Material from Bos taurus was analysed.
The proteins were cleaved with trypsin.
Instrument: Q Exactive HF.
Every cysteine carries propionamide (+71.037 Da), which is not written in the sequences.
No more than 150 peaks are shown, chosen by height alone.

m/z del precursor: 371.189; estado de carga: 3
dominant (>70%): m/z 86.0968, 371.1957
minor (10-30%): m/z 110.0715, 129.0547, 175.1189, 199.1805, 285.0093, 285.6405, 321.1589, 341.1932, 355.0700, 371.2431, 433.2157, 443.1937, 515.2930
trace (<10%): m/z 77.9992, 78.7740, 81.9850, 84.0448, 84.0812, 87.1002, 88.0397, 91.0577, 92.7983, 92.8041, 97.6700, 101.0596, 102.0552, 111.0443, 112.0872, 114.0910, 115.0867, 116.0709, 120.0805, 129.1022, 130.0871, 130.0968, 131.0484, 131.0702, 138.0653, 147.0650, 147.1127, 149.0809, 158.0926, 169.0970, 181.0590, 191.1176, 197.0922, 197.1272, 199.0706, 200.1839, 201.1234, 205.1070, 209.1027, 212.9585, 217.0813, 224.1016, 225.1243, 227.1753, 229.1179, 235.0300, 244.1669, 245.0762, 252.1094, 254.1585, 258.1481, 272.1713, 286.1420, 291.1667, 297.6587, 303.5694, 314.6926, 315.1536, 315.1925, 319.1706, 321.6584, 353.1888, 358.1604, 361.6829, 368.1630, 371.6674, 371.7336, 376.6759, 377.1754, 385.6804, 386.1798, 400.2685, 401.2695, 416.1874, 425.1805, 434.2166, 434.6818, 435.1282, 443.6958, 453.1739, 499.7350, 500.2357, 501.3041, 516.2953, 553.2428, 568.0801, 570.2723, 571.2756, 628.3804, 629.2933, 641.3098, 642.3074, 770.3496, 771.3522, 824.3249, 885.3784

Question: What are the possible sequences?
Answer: IIDEAHNSGR
Match confidence: 99%

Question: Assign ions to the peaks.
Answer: 175.1189 is y1; 319.1706 is y3; 433.2157 is y4; 570.2723 is y5; 285.6405 is y5 2+; 641.3098 is y6; 321.1589 is y6 2+; 770.3496 is y7; 385.6804 is y7 2+; 885.3784 is y8; 443.1937 is y8 2+; 499.7350 is y9 2+; 227.1753 is b2; 158.0926 is y1-NH3; 416.1874 is y4-NH3; 553.2428 is y5-NH3; 376.6759 is y7-H2O 2+; 434.6818 is y8-NH3 2+; 199.1805 is a2; 201.1234 is int ID-CO; 209.1027 is int AH; 217.0813 is int DE-CO; 229.1179 is int ID; 245.0762 is int DE; 252.1094 is int HN; 358.1604 is int IDE; 453.1739 is int DEAH; 84.0448 is imm E-H2O; 86.0968 is imm L/I; 88.0397 is imm D; 102.0552 is imm E; 110.0715 is imm H; 112.0872 is imm R-NH3; 87.1002 is imm L/I M+1; 200.1839 is a2 M+1; 286.1420 is y5 2+ M+1; 321.6584 is y6 2+ M+1; 377.1754 is y7-H2O 2+ M+1; 386.1798 is y7 2+ M+1; 434.2166 is y4 M+1; 443.6958 is y8 2+ M+1; 500.2357 is y9 2+ M+1; 571.2756 is y5 M+1; 642.3074 is y6 M+1; 771.3522 is y7 M+1

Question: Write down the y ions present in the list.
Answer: y1, y3, y4, y5, y6, y7, y8 and y9.

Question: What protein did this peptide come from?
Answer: Ethanolamine-phosphate phospho-lyase (ETNPPL, Q5E9S4), residues 196 to 205.

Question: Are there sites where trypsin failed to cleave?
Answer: No.

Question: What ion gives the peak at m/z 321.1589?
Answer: m/z 321.1589 represents y6 2+, namely the last 6 residues (AHNSGR), charge 2+.